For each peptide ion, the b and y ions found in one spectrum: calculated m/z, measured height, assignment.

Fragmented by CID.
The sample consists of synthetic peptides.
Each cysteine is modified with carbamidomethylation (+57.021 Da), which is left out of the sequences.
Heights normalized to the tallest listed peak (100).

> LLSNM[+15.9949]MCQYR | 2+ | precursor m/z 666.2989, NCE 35
227.175	8	b2
314.207	5	b3
338.182	16	y2
379.160	2	y5^2+
428.250	3	b4
452.677	12	y6^2+
466.241	16	y3
509.699	9	y7^2+
553.215	100	y8^2+
575.286	7	b5
609.757	15	y9^2+
626.271	36	y4
706.326	4	b6
757.312	28	y5
866.357	2	b7
904.347	16	y6
994.415	5	b8
1018.390	17	y7
1105.422	58	y8
1157.479	6	b9
1218.506	1	y9

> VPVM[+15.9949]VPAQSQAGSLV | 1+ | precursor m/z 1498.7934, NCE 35
443.232	5	b4
542.301	6	b5
574.320	2	y6
639.353	2	b6
661.352	1	y7
710.391	6	b7
789.410	4	y8
838.449	17	b8
925.481	8	b9
957.500	100	y10
1053.540	17	b10
1056.568	15	y11
1124.577	18	b11
1181.598	8	b12
1203.604	6	y12
1268.630	11	b13
1302.672	2	y13
1381.714	47	b14
1399.725	9	y14

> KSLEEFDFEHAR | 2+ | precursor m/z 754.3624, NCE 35
216.134	1	b2
246.156	4	y2
329.218	2	b3
383.215	27	y3
387.680	1	y6^2+
425.203	1	b7^2+
458.261	6	b4
461.214	2	y7^2+
512.258	17	y4
525.736	6	y8^2+
563.259	1	b9^2+
587.304	10	b5
590.257	6	y9^2+
631.788	2	b10^2+
646.799	25	y10^2+
659.326	100	y5
667.307	4	b11^2+
690.315	83	y11^2+
734.372	7	b6
774.353	50	y6
849.399	58	b7
921.421	76	y7
996.467	5	b8
1050.464	70	y8
1125.510	14	b9
1179.506	39	y9
1262.569	7	b10
1292.591	26	y10
1333.606	10	b11
1379.623	37	y11

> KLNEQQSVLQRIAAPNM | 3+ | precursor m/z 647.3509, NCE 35
242.186	1	b2
243.140	1	b4^2+
264.101	1	y2
307.169	1	b5^2+
356.229	1	b3
361.154	17	y3
371.198	1	b6^2+
432.191	25	y4
464.248	1	b8^2+
485.272	1	b4
503.228	1	y5
507.282	1	y9^2+
520.790	1	b9^2+
556.816	1	y10^2+
584.820	1	b10^2+
600.332	1	y11^2+
613.330	1	b5
616.312	2	y6
662.870	1	b11^2+
664.361	1	y12^2+
719.412	4	b12^2+
728.390	1	y13^2+
741.389	1	b6
754.931	100	b13^2+
772.413	1	y7
790.449	79	b14^2+
828.421	1	b7
838.976	3	b15^2+
895.997	13	b16^2+
900.472	1	y8
906.475	1	y16^2+
927.489	1	b8
1013.556	1	y9
1040.573	1	b9
1112.625	1	y10
1508.854	1	b13

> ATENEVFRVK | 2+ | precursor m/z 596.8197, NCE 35
173.092	2	b2
246.181	11	y2
302.135	4	b3
324.713	4	y5^2+
389.235	4	y6^2+
402.282	42	y3
416.178	7	b4
446.256	63	y7^2+
474.233	19	b8^2+
510.777	92	y8^2+
523.767	5	b9^2+
545.220	24	b5
549.351	100	y4
561.301	70	y9^2+
644.289	6	b6
648.419	91	y5
777.462	38	y6
791.357	4	b7
891.505	53	y7
947.458	32	b8
1020.547	23	y8
1046.526	39	b9
1121.595	1	y9

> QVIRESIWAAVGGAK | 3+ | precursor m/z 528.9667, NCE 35
147.113	1	y1
216.134	1	y5^2+
218.150	1	y2
228.134	4	b2
249.163	1	b4^2+
251.653	1	y6^2+
275.171	5	y3
287.171	4	y7^2+
332.193	25	y4
341.218	4	b3
357.201	6	b6^2+
380.211	73	y8^2+
431.261	34	y5
436.753	6	y9^2+
480.269	7	y10^2+
497.319	3	b4
502.298	100	y6
506.782	21	b8^2+
542.301	28	b9^2+
573.336	100	y7
577.819	22	b10^2+
622.841	14	y12^2+
626.362	3	b5
627.354	13	b11^2+
655.864	8	b12^2+
679.383	91	y13^2+
684.375	5	b13^2+
713.394	11	b6
719.894	15	b14^2+
728.917	17	y14^2+
759.415	98	y8
826.478	35	b7
872.499	6	y9
959.531	2	y10
1012.557	1	b8
1083.595	1	b9
1088.573	1	y11
1154.632	1	b10

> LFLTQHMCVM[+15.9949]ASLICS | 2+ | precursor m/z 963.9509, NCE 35
374.244	1	b3
379.165	14	y3
475.292	3	b4
492.249	6	y4
516.244	1	b8^2+
579.281	9	y5
603.350	5	b5
639.296	3	b10^2+
650.318	7	y6
662.779	3	y11^2+
674.814	20	b11^2+
718.330	40	b12^2+
726.809	3	y12^2+
740.409	4	b6
777.333	7	y13^2+
797.353	21	y7
831.414	100	b14^2+
871.449	7	b7
896.422	10	y8
1031.480	11	b8
1056.452	3	y9
1130.549	32	b9
1187.493	4	y10
1277.584	25	b10
1324.552	6	y11
1348.621	29	b11
1435.653	25	b12
1452.610	5	y12
1548.737	41	b13
1553.658	2	y13
1661.821	64	b14
1666.742	1	y14

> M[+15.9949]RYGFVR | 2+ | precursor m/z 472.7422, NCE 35
175.119	56	y1
274.187	6	y2
304.144	13	b2
321.174	1	y5^2+
399.224	7	y6^2+
421.256	3	y3
467.207	4	b3
478.277	13	y4
524.229	3	b4
641.341	72	y5
671.297	29	b5
770.365	100	b6
797.442	2	y6

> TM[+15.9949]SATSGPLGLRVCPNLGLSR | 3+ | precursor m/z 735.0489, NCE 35
249.090	6	b2
262.151	1	y2
273.174	1	y5^2+
330.195	2	y6^2+
336.122	4	b3
375.235	2	y3
407.159	5	b4
432.257	1	y4
508.207	3	b5
508.271	3	y9^2+
545.341	2	y5
586.322	7	y10^2+
595.239	2	b6
642.864	6	y11^2+
644.340	4	b13^2+
652.261	4	b7
659.383	3	y6
671.375	10	y12^2+
724.355	15	b14^2+
749.313	3	b8
756.436	5	y7
772.882	3	b15^2+
776.443	11	y14^2+
804.954	31	y15^2+
848.470	36	y16^2+
862.398	2	b9
886.445	2	b17^2+
898.994	68	y17^2+
914.956	4	b18^2+
916.467	3	y8
919.419	5	b10
934.512	29	y18^2+
971.498	5	b19^2+
978.028	100	y19^2+
1015.014	4	b20^2+
1015.535	8	y9
1032.503	1	b11
1051.546	2	y20^2+
1171.636	1	y10
1188.604	1	b12
1287.673	1	b13
1341.742	2	y12

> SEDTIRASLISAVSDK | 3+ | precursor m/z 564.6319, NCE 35
175.090	1	y3^2+
217.082	12	b2
224.624	1	y4^2+
260.142	1	y5^2+
262.140	1	y2
303.658	3	y6^2+
332.109	4	b3
349.172	7	y3
351.674	5	b6^2+
360.200	11	y7^2+
387.193	2	b7^2+
416.742	5	y8^2+
430.709	9	b8^2+
433.157	3	b4
448.240	15	y4
460.258	3	y9^2+
487.251	31	b9^2+
495.777	1	y10^2+
519.277	19	y5
543.793	20	b10^2+
546.241	17	b5
573.828	6	y11^2+
587.309	8	b11^2+
606.309	69	y6
622.828	7	b12^2+
630.370	12	y12^2+
672.362	7	b13^2+
680.893	13	y13^2+
702.342	5	b6
715.878	3	b14^2+
719.393	34	y7
738.407	100	y14^2+
773.379	7	b7
773.391	7	b15^2+
802.928	4	y15^2+
832.477	7	y8
860.411	5	b8
919.509	2	y9
973.495	17	b9
990.547	2	y10
1086.579	2	b10
1173.611	1	b11
1244.648	1	b12
1259.732	1	y12

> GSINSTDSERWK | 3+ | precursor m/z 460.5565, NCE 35
145.061	3	b2
147.113	6	y1
167.100	1	y2^2+
245.150	2	y3^2+
258.145	5	b3
309.672	2	y4^2+
353.188	15	y5^2+
372.188	4	b4
410.701	8	y6^2+
489.293	5	y3
504.741	24	y8^2+
524.239	3	b10^2+
560.267	39	b6
561.762	100	y9^2+
617.278	30	b11^2+
618.304	67	y10^2+
618.336	67	y4
661.820	12	y11^2+
675.294	3	b7
705.368	14	y5
762.326	1	b8
820.395	1	y6
891.369	1	b9
921.442	1	y7
1008.474	1	y8
1122.517	1	y9

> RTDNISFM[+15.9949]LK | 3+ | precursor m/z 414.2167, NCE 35
147.113	8	y1
187.095	5	b3^2+
204.120	12	y3^2+
244.117	8	b4^2+
258.156	11	b2
260.197	36	y2
300.659	3	b5^2+
344.175	3	b6^2+
373.183	55	b3
377.712	3	y6^2+
407.232	2	y3
417.709	3	b7^2+
487.226	7	b4
491.227	1	b8^2+
492.247	100	y8^2+
542.771	1	y9^2+
554.301	3	y4
600.310	3	b5
641.333	6	y5
687.342	1	b6
754.417	1	y6
834.410	1	b7
868.460	1	y7
981.446	1	b8
1084.534	1	y9

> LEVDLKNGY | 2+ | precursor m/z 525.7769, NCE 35
182.081	4	y1
239.103	4	y2
241.124	1	y4^2+
243.134	57	b2
342.202	12	b3
353.146	3	y3
355.179	1	y6^2+
404.714	6	y7^2+
406.729	1	b7^2+
435.240	3	b8^2+
457.229	9	b4
469.235	2	y8^2+
481.241	15	y4
570.313	8	b5
594.325	16	y5
698.408	3	b6
709.352	37	y6
808.420	100	y7
812.451	5	b7
869.473	7	b8
937.463	3	y8